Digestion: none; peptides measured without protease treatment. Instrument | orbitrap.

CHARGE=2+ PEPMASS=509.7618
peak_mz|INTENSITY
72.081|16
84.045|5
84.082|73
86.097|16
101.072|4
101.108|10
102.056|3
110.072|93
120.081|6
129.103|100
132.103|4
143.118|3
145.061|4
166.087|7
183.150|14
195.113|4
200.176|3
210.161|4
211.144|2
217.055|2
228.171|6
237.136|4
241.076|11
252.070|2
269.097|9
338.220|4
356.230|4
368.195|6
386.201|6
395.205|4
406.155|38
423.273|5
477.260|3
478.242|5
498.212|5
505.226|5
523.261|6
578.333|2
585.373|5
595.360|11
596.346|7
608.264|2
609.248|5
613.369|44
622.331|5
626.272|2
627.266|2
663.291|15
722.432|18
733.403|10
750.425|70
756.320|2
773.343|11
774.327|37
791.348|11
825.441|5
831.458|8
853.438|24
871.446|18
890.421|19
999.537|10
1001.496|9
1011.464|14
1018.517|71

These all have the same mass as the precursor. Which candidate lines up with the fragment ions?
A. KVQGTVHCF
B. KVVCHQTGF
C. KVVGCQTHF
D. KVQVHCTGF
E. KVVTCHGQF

The peptide is KVQGTVHCF (A). How many b and y ions does each candidate match? 12 for A, 5 for B, 5 for C, 7 for D and 5 for E.

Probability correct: 0.99
Identified fragments: [(166.09, "y1"), (269.10, "y2"), (406.16, "y3"), (505.23, "y4"), (663.29, "y6"), (791.35, "y7"), (890.42, "y8"), (228.17, "b2"), (356.23, "b3"), (613.37, "b6"), (750.43, "b7"), (853.44, "b8"), (773.34, "y7-H2O"), (774.33, "y7-NH3"), (210.16, "b2-H2O"), (211.14, "b2-NH3"), (338.22, "b3-H2O"), (595.36, "b6-H2O"), (596.35, "b6-NH3"), (733.40, "b7-NH3"), (101.11, "a1"), (200.18, "a2"), (585.37, "a6"), (722.43, "a7"), (825.44, "a8"), (1018.52, "precursor"), (237.14, "int VH"), (241.08, "int HC"), (386.20, "int VQGT"), (395.21, "int GTVH"), (72.08, "Imm-V"), (84.05, "Imm-Q-NH3"), (84.08, "Imm-K-NH3"), (101.07, "Imm-Q"), (110.07, "Imm-H"), (120.08, "Imm-F")]